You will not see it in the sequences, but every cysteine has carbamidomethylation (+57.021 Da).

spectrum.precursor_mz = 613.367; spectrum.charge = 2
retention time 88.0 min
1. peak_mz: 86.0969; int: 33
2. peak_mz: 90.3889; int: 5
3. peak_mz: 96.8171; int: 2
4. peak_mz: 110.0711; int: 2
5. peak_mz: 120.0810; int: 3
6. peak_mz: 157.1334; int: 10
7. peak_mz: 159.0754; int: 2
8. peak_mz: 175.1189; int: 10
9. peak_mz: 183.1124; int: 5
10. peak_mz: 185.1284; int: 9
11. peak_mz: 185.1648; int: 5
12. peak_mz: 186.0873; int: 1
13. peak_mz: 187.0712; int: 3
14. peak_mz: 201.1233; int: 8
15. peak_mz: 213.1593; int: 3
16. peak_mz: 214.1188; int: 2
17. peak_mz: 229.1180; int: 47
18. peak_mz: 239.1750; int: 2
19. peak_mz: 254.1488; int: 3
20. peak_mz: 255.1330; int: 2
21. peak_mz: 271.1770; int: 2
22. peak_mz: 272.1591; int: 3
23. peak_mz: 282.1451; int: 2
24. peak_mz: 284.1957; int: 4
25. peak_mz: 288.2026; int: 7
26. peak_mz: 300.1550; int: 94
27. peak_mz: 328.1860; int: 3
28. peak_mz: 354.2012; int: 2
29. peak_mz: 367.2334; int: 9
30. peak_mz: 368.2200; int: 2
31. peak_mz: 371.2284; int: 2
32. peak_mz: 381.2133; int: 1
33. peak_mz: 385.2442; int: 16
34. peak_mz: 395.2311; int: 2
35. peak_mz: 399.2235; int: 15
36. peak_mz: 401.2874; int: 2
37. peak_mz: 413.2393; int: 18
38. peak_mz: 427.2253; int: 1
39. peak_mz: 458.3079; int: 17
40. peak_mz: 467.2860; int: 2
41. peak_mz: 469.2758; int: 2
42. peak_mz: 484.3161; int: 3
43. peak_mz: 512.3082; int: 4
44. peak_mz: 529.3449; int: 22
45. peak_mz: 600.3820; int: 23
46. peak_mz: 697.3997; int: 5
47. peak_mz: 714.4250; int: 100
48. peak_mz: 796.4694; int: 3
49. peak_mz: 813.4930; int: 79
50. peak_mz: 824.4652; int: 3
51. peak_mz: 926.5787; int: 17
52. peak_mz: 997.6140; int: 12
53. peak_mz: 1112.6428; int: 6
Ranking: {"LDALVNAAGILR": "99%"}
Modifications: none; Elemental formula: C54H96N16O16; Calculated monoisotopic mass: 1224.7190 Da; Intensity explained: 91%; Cleavages seen: 11 of 11; Protein: 2,3-dihydro-2,3-dihydroxybenzoate dehydrogenase (entA, P15047); Position in protein: 73-84
Explained peaks: 86.0969 L/I immonium, 157.1334 AL-CO internal, 159.0754 DA-CO internal, 175.1189 y1, 185.1284 AL internal, 185.1648 LV-CO internal, 186.0873 NA internal, 187.0712 DA internal, 201.1233 a2, 213.1593 LV internal, 214.1188 VN internal, 229.1180 b2, 271.1770 y2-NH3, 272.1591 a3, 282.1451 b3-H2O, 284.1957 ALV internal, 288.2026 y2, 300.1550 b3, 385.2442 a4, 395.2311 b4-H2O, 399.2235 DALV internal, 401.2874 y3, 413.2393 b4, 458.3079 y4, 484.3161 a5, 512.3082 b5, 529.3449 y5, 600.3820 y6, 714.4250 y7, 796.4694 y8-NH3, 813.4930 y8, 926.5787 y9, 997.6140 y10, 1112.6428 y11

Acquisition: The specimen is from Escherichia coli. The protease used was trypsin. Mass spectrometer: Q Exactive Plus. Fragmentation method: HCD.